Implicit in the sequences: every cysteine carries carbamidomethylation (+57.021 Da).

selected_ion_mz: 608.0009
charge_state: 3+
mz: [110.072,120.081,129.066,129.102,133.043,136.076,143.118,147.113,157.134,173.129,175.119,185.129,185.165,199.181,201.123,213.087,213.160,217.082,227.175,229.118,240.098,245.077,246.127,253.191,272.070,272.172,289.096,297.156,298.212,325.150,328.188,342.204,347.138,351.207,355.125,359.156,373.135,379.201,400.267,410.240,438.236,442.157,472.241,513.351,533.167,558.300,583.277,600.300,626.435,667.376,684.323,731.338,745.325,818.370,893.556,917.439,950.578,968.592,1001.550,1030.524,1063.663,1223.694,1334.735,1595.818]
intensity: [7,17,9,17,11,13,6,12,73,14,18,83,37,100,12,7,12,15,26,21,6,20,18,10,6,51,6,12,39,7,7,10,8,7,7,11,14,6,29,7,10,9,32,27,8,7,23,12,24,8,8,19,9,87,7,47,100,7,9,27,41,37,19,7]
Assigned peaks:
- y1, 175.12
- y2, 272.17
- y3, 400.27
- y4, 513.35
- y5, 626.44
- y8, 893.56
- y9, 950.58
- y10, 1063.66
- y11, 1223.69
- y14, 1595.82
- b2, 227.18
- b3, 342.20
- y12-17, 1334.74
- y12-18^2+, 667.38
- a2, 199.18
- internal-IGD(-h2o)G, 325.15
- internal-DEQ-18, 355.13
- internal-DEQ, 373.14
- internal-DEQC, 533.17
- immonium C(cam), 133.04
Best candidate: IIDEQCIGD(-h2o)GLLLKPR
Match confidence: good
Could also be: none
Mods: dehydration on D9 | Formula: C80H136N22O24S | Bond coverage: 11 of 15 | Residues whose order the peaks leave open: E4-Q5, D9-L11

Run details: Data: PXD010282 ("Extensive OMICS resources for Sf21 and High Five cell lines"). Species in the dataset: Spodoptera frugiperda and Trichoplusia ni. Recorded for this sample: strain: Sf21; material: cells; extract: tryptic peptides, high pH reversed-phase prefractionated; method: MaxQuant Andromeda peak list, HCD FTMS. The protease here was trypsin. Note that fragments of known charge are reported as if singly charged.